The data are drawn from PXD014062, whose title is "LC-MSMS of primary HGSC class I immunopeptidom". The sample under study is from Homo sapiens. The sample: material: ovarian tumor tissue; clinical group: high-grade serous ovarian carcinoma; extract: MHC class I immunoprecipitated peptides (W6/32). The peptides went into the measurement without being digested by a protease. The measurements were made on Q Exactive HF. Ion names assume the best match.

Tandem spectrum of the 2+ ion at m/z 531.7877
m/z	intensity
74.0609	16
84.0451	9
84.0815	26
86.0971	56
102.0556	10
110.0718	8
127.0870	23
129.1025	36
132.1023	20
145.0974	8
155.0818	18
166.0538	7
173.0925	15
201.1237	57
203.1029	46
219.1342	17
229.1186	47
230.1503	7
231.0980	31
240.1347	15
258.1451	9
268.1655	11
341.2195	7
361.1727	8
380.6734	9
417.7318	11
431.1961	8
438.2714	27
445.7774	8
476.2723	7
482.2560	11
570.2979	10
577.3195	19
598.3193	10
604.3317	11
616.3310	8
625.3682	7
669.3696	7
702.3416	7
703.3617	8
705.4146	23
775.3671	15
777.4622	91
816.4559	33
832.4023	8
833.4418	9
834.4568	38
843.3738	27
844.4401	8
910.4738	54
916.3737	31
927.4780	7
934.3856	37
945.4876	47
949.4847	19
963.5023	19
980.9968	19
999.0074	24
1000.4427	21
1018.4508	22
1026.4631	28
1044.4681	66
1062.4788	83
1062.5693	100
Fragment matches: y1 = 132.10, y2 = 219.13, y4 = 476.27, y5 = 577.32, y6 = 705.41, y7 = 834.46, y7++ = 417.73, y8 = 963.50, y8++ = 482.26, b2 = 229.12, b7 = 844.44, y8-H2O = 945.49, a2 = 201.12, precursor = 1062.57, Imm-T = 74.06, Imm-E-H2O = 84.05, Imm-K-NH3 = 84.08, Imm-L/I = 86.10, Imm-E = 102.06
Peptide: VEEKTKESL 99%
Chemical formula: C45H79N11O18 | Calculated monoisotopic mass: 1061.5605 Da | Precursor mass error: +0.4 ppm | Intensity explained: 36% | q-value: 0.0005 | From protein: Prolyl 3-hydroxylase 1 (P3H1, Q32P28) | Taxon: Homo sapiens | Observed mass: 1061.561 Da | Order taken from the database: K6-E7